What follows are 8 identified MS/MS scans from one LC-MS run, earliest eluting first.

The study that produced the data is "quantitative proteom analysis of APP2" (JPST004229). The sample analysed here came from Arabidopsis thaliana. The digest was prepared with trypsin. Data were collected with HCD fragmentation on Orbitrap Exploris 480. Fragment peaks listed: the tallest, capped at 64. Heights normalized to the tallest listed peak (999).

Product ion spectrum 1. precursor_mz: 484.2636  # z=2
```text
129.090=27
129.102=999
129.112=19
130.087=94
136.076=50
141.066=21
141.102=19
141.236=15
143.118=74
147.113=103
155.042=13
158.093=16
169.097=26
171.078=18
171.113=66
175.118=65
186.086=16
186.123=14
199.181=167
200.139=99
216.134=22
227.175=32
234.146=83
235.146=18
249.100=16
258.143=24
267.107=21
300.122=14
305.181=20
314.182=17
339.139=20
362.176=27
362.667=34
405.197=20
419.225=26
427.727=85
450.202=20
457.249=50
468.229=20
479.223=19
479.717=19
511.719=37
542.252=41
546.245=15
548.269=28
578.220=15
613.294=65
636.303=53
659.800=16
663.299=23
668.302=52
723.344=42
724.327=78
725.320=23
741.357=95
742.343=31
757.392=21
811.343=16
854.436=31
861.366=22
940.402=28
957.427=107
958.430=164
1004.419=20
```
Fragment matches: 147.11 y(1) +K; 405.20 y(3) +EE; 542.25 y(4) +H; 613.29 y(5) +A; 741.36 y(6) +Q; 854.44 y(7) +I; 227.18 b(2) +LI; 129.10 y(1)-H2O; 130.09 y(1)-NH3; 258.14 y(2)-H2O; 723.34 y(6)-H2O; 724.33 y(6)-NH3; 362.18 y(6)-H2O++; 362.67 y(6)-NH3++; 199.18 a(2)
Call: LIQAHEEK, high
Modified residues: none; Neutral mass: 966.513 Da

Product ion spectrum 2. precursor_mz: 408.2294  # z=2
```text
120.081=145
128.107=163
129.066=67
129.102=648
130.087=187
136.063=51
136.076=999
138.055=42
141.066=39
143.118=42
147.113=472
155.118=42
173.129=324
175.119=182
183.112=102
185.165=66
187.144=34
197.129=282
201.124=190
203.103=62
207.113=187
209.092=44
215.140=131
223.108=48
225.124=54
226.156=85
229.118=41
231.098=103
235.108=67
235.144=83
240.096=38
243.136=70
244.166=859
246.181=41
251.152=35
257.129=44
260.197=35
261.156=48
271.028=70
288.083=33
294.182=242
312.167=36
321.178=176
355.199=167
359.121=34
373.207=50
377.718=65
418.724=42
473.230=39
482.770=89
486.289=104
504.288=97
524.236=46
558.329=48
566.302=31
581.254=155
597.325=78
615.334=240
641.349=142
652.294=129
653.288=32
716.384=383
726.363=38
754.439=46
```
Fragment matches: 147.11 y(1) +K; 244.17 y(2) +P; 373.21 y(3) +E; 486.29 y(4) +I; 615.33 y(5) +E; 716.38 y(6) +T; 201.12 b(2) +VT; 129.10 y(1)-H2O; 130.09 y(1)-NH3; 226.16 y(2)-H2O; 355.20 y(3)-H2O; 597.33 y(5)-H2O; 183.11 b(2)-H2O; 173.13 a(2)
Call: VTEIEPK, high
Modified residues: none; Neutral mass: 814.444 Da

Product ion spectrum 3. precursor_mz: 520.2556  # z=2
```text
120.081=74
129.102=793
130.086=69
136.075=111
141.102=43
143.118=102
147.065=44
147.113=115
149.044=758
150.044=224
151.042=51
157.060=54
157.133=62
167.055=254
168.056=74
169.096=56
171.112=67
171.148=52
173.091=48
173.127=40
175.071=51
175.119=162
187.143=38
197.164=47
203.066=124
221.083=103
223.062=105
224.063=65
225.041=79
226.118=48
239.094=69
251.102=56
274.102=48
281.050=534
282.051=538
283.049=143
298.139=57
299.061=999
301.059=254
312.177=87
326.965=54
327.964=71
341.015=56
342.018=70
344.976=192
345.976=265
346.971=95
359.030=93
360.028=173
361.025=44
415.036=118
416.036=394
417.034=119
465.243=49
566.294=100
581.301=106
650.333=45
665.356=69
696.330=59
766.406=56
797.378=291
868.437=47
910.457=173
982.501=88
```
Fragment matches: 147.11 y(1) +K; 465.24 y(4) +FNG; 566.29 y(5) +T; 665.36 y(6) +V; 766.41 y(7) +T; 203.07 b(2) +SD; 274.10 b(3) +A; 129.10 y(1)-H2O; 130.09 y(1)-NH3; 175.07 a(2); 120.08 Imm-F
Call: SDATVTFNGK, fairly high
Modified residues: none; Neutral mass: 1038.497 Da

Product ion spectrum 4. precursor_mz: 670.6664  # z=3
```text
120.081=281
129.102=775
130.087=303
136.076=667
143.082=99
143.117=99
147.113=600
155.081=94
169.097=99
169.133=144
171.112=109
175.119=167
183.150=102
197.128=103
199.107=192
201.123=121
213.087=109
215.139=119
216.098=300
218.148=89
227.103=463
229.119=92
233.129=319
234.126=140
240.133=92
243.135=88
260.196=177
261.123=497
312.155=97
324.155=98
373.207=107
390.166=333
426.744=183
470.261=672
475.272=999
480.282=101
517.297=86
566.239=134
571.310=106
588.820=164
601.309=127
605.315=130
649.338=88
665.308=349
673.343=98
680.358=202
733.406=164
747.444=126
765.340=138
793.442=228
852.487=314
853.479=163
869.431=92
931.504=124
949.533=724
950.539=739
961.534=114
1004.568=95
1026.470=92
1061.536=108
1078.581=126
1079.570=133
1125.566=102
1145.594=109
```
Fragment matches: 147.11 y(1) +K; 260.20 y(2) +I; 605.32 y(5) +TDE; 733.41 y(6) +K; 1004.57 y(9) +SAI; 673.34 y(12)++ +PDE; 566.24 b(4); 665.31 b(5) +V; 129.10 y(1)-H2O; 130.09 y(1)-NH3; 601.31 b(5)-CH4SO; 324.16 b(5)-H2O++; 649.34 precursor-CH4SO+++; 120.08 Imm-F
Call: RM[+15.9949]DFVPDESAIKTDEIK, fairly high
Modified residues: oxidation on M2; Neutral mass: 2008.977 Da
Further peaks fit a co-eluting peptide: YPEPPLATPPEK (2+), giving 261.12 b(2); 373.21 y(3); 390.17 b(3); 470.26 y(4); 571.31 y(5); 852.49 y(8); 949.53 y(9); 1078.58 y(10)

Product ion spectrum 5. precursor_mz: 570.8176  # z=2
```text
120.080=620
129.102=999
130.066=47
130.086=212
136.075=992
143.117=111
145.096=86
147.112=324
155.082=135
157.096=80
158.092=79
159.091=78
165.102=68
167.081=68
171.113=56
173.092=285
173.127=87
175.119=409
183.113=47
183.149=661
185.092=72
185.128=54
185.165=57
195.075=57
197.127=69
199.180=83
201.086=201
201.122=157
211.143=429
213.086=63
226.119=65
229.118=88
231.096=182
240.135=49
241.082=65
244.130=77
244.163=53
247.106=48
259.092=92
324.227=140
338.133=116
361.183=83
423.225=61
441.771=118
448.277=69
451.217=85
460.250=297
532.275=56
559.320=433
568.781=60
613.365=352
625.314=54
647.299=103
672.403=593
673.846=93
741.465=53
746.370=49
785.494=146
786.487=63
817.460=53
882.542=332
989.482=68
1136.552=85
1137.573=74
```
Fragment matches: 175.12 y(1) +R; 361.18 y(3) +AD; 460.25 y(4) +V; 559.32 y(5) +V; 672.40 y(6) +L; 785.49 y(7) +L; 882.54 y(8) +P; 441.77 y(8)++; 259.09 b(2) +EE; 158.09 y(1)-NH3; 241.08 b(2)-H2O; 338.13 b(3)-H2O; 451.22 b(4)-H2O; 231.10 a(2); 324.23 PLL internal
Call: EEPLLVVADR, high
Modified residues: none; Neutral mass: 1139.621 Da
Further peaks fit a co-eluting peptide: AEYPIFDKVDVNGDK (3+), giving 147.11 y(1); 201.09 b(2); 532.28 y(5); 647.30 y(6); 746.37 y(7); 1136.55 y(10)

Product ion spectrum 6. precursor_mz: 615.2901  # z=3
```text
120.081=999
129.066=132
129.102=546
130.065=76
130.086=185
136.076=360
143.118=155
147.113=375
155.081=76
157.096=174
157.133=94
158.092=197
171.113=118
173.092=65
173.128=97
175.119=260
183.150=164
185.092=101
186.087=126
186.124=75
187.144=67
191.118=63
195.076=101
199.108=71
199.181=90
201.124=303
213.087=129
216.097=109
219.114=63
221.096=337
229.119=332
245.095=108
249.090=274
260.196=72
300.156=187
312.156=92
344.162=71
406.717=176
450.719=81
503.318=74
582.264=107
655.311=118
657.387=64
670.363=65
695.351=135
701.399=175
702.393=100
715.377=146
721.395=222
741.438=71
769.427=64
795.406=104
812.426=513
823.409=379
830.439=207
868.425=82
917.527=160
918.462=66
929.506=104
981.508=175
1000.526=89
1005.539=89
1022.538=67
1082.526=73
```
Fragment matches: 147.11 y(1) +K; 260.20 y(2) +I; 503.32 y(5) +TAA; 721.40 y(7) +AM[+15.9949]; 868.43 y(8) +M[+15.9949]; 186.09 b(2) +NA; 129.10 y(1)-H2O; 130.09 y(1)-NH3; 657.39 y(7)-CH4SO; 1022.54 y(10)-CH4SO; 158.09 a(2); 120.08 Imm-F
Call: NATNVEEAFM[+15.9949]AM[+15.9949]TAAIK, fairly high
Modified residues: oxidation on M10 and oxidation on M12; Neutral mass: 1842.848 Da

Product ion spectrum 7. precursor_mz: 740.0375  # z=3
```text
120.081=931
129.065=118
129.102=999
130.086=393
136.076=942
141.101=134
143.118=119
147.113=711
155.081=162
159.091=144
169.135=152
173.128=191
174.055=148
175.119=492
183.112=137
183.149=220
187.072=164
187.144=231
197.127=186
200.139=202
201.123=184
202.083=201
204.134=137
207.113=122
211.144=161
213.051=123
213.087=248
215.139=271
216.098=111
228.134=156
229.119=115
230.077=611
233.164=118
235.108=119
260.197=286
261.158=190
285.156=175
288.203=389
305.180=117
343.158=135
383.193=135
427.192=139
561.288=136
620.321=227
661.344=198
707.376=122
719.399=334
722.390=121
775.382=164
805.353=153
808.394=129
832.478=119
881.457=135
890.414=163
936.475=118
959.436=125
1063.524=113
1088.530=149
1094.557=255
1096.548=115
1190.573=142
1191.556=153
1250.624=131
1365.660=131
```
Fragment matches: 147.11 y(1) +K; 204.13 y(2) +G; 305.18 y(3) +T; 620.32 y(6) +SVE; 719.40 y(7) +V; 832.48 y(8) +I; 707.38 y(14)++; 202.08 b(2) +NS; 805.35 b(9); 959.44 b(11) +PG; 129.10 y(1)-H2O; 130.09 y(1)-NH3
Call: NSGSAGM[+15.9949]LAPGVEAQIVSVETGK, fairly high
Modified residues: oxidation on M7; Neutral mass: 2217.091 Da

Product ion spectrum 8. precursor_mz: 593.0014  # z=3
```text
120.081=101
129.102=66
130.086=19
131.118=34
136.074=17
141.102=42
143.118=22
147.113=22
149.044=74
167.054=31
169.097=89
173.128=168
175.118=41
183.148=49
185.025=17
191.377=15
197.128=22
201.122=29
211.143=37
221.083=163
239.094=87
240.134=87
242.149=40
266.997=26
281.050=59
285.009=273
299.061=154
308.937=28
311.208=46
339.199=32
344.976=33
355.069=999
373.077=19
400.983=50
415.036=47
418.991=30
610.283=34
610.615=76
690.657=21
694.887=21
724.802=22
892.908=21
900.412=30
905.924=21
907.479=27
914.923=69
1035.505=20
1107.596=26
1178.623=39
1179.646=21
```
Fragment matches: 147.11 y(1) +K; 907.48 y(7); 1107.60 y(9) +SI; 1178.62 y(10) +A; 694.89 y(12)++ +PI; 242.15 b(2) +LQ; 129.10 y(1)-H2O; 130.09 y(1)-NH3; 120.08 Imm-F
Call: LQFPIASIFLDEQKK, fairly high
Modified residues: none; Neutral mass: 1775.982 Da